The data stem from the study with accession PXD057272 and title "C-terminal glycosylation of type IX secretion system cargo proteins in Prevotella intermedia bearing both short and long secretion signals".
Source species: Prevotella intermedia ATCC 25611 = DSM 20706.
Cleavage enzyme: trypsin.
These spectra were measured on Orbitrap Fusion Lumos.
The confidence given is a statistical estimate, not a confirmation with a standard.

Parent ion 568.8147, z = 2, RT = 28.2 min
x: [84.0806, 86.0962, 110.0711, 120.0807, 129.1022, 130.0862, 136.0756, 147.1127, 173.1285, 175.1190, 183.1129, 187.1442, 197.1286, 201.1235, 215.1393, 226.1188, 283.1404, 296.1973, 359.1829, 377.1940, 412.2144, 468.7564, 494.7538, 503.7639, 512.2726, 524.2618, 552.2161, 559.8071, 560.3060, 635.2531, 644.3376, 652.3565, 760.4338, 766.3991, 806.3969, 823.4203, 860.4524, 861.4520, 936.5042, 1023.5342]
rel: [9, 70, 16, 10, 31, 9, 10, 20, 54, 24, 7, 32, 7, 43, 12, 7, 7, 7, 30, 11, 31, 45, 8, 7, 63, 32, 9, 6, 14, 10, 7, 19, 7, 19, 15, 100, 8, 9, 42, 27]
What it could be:
1) LSLGNKFW[Oxidation]R, probability 90%
Modified residues: oxidation on W8
Precursor mass error: +0.9 ppm
Matched intensity: 78%
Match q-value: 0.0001
Annotated peaks: {"823.4203": "y6+", "86.0962": "Imm-L/I", "512.2726": "y8++", "173.1285": "a2+", "468.7564": "y7++", "201.1235": "b2+", "936.5042": "y7+", "524.2618": "y3+", "412.2144": "y6++", "359.1829": "y2-H2O+", "1023.5342": "y8+", "175.1190": "y1+", "652.3565": "y4+", "766.3991": "y5+", "806.3969": "y6-NH3+", "560.3060": "p-NH3++", "377.1940": "y2+", "120.0807": "Imm-F", "84.0806": "Imm-K-NH3", "760.4338": "b7+", "503.7639": "y8-NH3++", "296.1973": "b3-H2O+", "183.1129": "b2-H2O+", "559.8071": "p-H2O++"}